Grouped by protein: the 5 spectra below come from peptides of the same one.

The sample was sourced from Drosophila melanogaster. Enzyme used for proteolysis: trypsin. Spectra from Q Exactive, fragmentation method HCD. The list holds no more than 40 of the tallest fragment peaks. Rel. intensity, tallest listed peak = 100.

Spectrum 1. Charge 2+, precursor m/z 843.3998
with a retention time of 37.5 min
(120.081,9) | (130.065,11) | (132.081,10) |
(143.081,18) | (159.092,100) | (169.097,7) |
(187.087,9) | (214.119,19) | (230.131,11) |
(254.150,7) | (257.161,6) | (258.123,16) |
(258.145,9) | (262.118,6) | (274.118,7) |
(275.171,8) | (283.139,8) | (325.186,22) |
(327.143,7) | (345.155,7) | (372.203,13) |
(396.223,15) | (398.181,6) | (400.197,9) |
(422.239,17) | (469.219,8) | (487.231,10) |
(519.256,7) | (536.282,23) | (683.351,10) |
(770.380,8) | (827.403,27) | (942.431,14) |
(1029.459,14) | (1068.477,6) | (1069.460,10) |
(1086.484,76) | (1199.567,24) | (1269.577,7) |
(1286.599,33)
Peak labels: 275.171 -> y2 +QK, 422.239 -> y3 +F, 536.282 -> y4 +N, 683.351 -> y5 +F, 770.380 -> y6 +S, 827.403 -> y7 +G, 942.431 -> y8 +D, 1029.459 -> y9 +S, 1086.484 -> y10 +G, 1199.567 -> y11 +I, 1286.599 -> y12 +S, 143.081 -> b2 +AA, 214.119 -> b3 +A, 400.197 -> b4 +W, 487.231 -> b5 +S, 257.161 -> y2-H2O, 258.145 -> y2-NH3, 519.256 -> y4-NH3, 1068.477 -> y10-H2O, 1069.460 -> y10-NH3, 1269.577 -> y12-NH3, 469.219 -> b5-H2O, 372.203 -> a4, 230.131 -> int. AW-CO, 258.123 -> int. AW, 262.118 -> int. FN, 274.118 -> int. WS, 327.143 -> int. AWS-H2O, 345.155 -> int. AWS, 120.081 -> immonium F, 159.092 -> immonium W
Call: AAAWSIGSDGSFNFQK
Certainty: almost certain, 99%

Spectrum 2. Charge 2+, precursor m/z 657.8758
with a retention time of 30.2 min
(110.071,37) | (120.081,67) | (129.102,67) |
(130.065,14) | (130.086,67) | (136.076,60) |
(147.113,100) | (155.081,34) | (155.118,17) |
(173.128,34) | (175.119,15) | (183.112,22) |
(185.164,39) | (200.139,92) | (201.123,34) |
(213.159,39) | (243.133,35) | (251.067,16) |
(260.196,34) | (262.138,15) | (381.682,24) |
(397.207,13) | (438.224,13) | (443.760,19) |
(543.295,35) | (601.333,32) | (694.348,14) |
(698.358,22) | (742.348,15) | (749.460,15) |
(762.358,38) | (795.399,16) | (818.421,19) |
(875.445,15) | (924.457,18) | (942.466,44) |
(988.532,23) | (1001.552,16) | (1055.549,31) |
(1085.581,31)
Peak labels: 147.113 -> y1 +K, 260.196 -> y2 +I, 749.460 -> y6, 443.760 -> y7²⁺ +H, 601.333 -> y10²⁺ +SLD, 201.123 -> b2 +IS, 694.348 -> b6, 795.399 -> b7 +T, 942.466 -> b8 +F, 1055.549 -> b9 +L, 129.102 -> y1-H2O, 130.086 -> y1-NH3, 183.112 -> b2-H2O, 924.457 -> b8-H2O, 173.128 -> a2, 110.071 -> immonium H, 120.081 -> immonium F
Call: ISLDHQTFLIK
Certainty: almost certain, 99%

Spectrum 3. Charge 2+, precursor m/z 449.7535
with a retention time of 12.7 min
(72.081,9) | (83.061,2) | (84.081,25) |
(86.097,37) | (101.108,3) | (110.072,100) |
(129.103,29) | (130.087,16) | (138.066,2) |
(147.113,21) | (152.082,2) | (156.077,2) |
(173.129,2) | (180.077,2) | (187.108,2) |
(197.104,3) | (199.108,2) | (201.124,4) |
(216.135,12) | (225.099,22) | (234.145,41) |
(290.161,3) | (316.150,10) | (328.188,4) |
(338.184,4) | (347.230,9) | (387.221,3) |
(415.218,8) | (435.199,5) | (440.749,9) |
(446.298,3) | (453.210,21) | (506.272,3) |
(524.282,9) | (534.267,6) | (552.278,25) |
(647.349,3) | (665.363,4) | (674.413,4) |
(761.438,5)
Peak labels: 147.113 -> y1 +K, 234.145 -> y2 +S, 347.230 -> y3 +I, 446.298 -> y4 +V, 674.413 -> y6 +ID, 761.438 -> y7 +S, 225.099 -> b2 +HS, 338.184 -> b3 +I, 453.210 -> b4 +D, 552.278 -> b5 +V, 665.363 -> b6 +I, 129.103 -> y1-H2O, 130.087 -> y1-NH3, 216.135 -> y2-H2O, 435.199 -> b4-H2O, 534.267 -> b5-H2O, 647.349 -> b6-H2O, 197.104 -> a2, 524.282 -> a5, 440.749 -> prec-H2O²⁺, 173.129 -> int. SI-CO, 201.124 -> int. SI, 316.150 -> int. SID, 328.188 -> int. IDV, 415.218 -> int. SIDV, 72.081 -> immonium V, 84.081 -> immonium K-NH3, 86.097 -> immonium L/I, 101.108 -> immonium K, 110.072 -> immonium H
Call: HSIDVISK
Certainty: almost certain, 99%

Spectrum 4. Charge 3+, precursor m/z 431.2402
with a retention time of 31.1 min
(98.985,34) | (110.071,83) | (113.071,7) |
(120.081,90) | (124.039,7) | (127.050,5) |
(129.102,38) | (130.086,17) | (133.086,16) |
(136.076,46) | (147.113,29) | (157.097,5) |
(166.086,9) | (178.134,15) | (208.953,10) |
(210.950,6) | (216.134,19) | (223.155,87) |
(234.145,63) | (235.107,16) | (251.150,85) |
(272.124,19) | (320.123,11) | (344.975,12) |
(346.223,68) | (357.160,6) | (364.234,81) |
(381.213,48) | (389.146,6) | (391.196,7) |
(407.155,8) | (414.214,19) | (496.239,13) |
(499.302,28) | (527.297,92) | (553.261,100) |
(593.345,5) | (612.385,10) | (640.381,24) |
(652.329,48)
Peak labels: 147.113 -> y1 +K, 234.145 -> y2 +S, 381.213 -> y3 +F, 496.239 -> y4 +D, 553.261 -> y5 +G, 652.329 -> y6 +V, 251.150 -> b2 +HI, 364.234 -> b3 +I, 527.297 -> b4 +Y, 640.381 -> b5 +I, 129.102 -> y1-H2O, 130.086 -> y1-NH3, 216.134 -> y2-H2O, 346.223 -> b3-H2O, 223.155 -> a2, 499.302 -> a4, 612.385 -> a5, 157.097 -> int. VG, 235.107 -> int. FS, 272.124 -> int. VGD, 320.123 -> int. GDF, 407.155 -> int. GDFS, 110.071 -> immonium H, 120.081 -> immonium F, 136.076 -> immonium Y
Call: HIIYIVGDFSK
Certainty: almost certain, 99%

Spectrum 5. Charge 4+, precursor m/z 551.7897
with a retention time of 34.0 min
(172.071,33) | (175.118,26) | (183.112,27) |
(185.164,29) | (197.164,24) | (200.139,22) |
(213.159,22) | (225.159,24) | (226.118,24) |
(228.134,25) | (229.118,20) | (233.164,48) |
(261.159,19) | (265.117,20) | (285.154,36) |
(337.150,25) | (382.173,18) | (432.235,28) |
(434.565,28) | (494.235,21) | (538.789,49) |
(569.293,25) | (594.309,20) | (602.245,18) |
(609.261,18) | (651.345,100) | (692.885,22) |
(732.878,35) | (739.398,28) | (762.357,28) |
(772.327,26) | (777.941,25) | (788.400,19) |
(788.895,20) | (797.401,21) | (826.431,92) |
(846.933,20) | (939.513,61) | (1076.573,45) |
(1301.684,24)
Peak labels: 175.118 -> y1 +R, 432.235 -> y3 +AW, 569.293 -> y4 +H, 739.398 -> y6 +GL, 826.431 -> y7 +S, 939.513 -> y8 +L, 1076.573 -> y9 +H, 538.789 -> y9²⁺, 1301.684 -> y11 +PQ, 651.345 -> y11²⁺, 434.565 -> y11³⁺, 732.878 -> y12²⁺ +Y, 797.401 -> y13²⁺ +E, 846.933 -> y14²⁺ +V, 228.134 -> b2 +LN, 285.154 -> b3 +G, 594.309 -> y10-NH3²⁺, 788.400 -> y13-H2O²⁺, 382.173 -> b4-NH3, 200.139 -> a2, 172.071 -> int. NG, 185.164 -> int. LV-CO, 213.159 -> int. LV, 226.118 -> int. PQ, 229.118 -> int. VE, 788.895 -> y13-H2O²⁺ 13C
Call: LNGNLVEYPQHLSGLHAWR
Certainty: almost certain, 99%

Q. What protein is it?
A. Apolipophorins (apolpp, Q9V496).